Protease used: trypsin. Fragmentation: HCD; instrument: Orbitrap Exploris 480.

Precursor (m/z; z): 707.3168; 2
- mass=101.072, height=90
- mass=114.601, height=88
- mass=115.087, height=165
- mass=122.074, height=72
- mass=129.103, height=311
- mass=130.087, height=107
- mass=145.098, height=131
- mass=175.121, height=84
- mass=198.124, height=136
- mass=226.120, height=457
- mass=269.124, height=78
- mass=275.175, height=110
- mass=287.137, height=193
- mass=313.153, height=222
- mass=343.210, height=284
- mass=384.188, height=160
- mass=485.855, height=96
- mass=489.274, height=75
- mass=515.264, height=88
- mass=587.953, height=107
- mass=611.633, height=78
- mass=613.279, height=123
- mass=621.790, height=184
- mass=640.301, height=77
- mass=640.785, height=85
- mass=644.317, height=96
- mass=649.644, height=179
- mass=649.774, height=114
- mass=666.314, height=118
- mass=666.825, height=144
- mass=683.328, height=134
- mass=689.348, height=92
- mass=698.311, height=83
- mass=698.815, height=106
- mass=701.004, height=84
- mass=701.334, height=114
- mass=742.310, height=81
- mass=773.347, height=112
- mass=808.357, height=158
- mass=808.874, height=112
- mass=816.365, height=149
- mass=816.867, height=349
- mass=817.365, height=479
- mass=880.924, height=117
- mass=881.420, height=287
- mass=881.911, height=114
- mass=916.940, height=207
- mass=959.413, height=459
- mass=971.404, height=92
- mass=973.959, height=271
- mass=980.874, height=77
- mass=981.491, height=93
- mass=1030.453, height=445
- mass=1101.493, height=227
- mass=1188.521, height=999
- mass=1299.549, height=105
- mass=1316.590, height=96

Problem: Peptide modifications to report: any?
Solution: The answer is no.

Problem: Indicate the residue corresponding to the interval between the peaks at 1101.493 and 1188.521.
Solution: The separation is 87.028, consistent with serine (S) at residue mass 87.032.

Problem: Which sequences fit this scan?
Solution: PQSAAGEEEGDAPR
Probability correct: 99%
Alternatives: nothing close

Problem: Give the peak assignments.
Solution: y12+ at 1188.521 | y9+ at 959.413 | b2+ at 226.120 | y10+ at 1030.453 | y3+ at 343.210 | y11+ at 1101.493 | b3+ at 313.153 | QSA internal at 287.137 | b4+ at 384.188 | a2+ at 198.124 | y7+ at 773.347 | precursor-NH3++ at 698.815 | y13-NH3+ at 1299.549 | y13+ at 1316.590 | imm(Q) at 101.072 | y5+ at 515.264 | y1+ at 175.121 | precursor-H2O++ at 698.311 | QSA-H2O internal at 269.124

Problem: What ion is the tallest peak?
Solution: m/z 1188.521 is labelled y12+, which refers to the last 12 residues (SAAGEEEGDAPR), charge 1+.

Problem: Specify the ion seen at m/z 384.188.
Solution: The peak at m/z 384.188 is assigned to b4+, which represents the first 4 residues (PQSA), charge 1+.

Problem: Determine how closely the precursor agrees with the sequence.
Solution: theoretical_mz=707.3157; error=+1.6 ppm.